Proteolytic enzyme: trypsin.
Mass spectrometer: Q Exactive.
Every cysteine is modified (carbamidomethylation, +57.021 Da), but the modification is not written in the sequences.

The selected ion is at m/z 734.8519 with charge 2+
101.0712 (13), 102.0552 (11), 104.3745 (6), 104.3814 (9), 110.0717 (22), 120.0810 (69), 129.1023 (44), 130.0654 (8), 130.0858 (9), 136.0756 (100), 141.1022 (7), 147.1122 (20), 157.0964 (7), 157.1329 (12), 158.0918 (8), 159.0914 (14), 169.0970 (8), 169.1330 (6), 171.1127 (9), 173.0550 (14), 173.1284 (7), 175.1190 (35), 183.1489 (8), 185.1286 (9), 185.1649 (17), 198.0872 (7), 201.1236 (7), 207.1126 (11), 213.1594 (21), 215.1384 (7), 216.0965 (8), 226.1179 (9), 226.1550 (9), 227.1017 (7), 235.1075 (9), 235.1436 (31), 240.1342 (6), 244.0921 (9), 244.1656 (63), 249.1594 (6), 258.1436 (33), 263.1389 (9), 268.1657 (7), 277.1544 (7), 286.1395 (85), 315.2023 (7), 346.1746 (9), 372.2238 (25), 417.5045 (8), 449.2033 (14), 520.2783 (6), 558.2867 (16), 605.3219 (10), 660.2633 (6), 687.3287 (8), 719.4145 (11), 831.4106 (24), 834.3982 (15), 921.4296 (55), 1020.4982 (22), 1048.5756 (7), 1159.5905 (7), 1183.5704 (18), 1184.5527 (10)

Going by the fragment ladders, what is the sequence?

From precursor m/z 734.8519 and charge 2+, the neutral mass comes to 1467.689 Da.

The y series is read from the C-terminus and starts from water plus a proton (19.018):
y1 147.1122: +128.0944 = K
y2 244.1656: +97.0534 = P
y3 315.2023: +71.0367 = A
y4 372.2238: +57.0215 = G
y? 558.2867: +186.0629 = a gap that could be W, or A + D, or E + G
y? 687.3287: +129.0420 = E
y? 834.3982: +147.0695 = F
y? 921.4296: +87.0314 = S
y? 1020.4982: +99.0686 = V
y? 1183.5704: +163.0722 = Y
Going from the last y ion to the whole peptide (MH+): 285.13 = a gap that could be E + R

b ladder as read from the N-terminus, with a proton (1.007) as the base:
b2 173.0550: +172.0477 = a gap that could be D + G
b3 286.1395: +113.0845 = L/I
b4 449.2033: +163.0638 = Y

These steps get as far as {172.0477}LYVSFE{186.0629}GAPK, leaving the gaps open. Mass does not tell L from I, so L stands for either.

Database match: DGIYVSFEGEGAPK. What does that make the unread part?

- DG: calculated 172.048, observed 172.0477
- GE: calculated 186.064, observed 186.0629
Its calculated mass is 1467.688 Da, and the precursor gives 1467.689.

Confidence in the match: confident
Marked peaks: 102.0552 [imm. E], 120.0810 [imm. F], 129.1023 [y1-H2O], 130.0858 [y1-NH3], 136.0756 [imm. Y], 141.1022 [internal AP-CO], 147.1122 [y1], 169.0970 [internal AP], 171.1127 [internal GI], 173.0550 [b2], 207.1126 [internal SF-CO], 226.1179 [internal GAP], 226.1550 [y2-H2O], 235.1075 [internal SF], 235.1436 [internal YV-CO], 244.0921 [internal GEG], 244.1656 [y2], 249.1594 [internal IY-CO], 258.1436 [a3], 263.1389 [internal YV], 277.1544 [internal IY], 286.1395 [b3], 315.2023 [y3], 372.2238 [y4], 449.2033 [b4], 558.2867 [y6], 687.3287 [y7], 834.3982 [y8], 921.4296 [y9], 1020.4982 [y10], 1183.5704 [y11]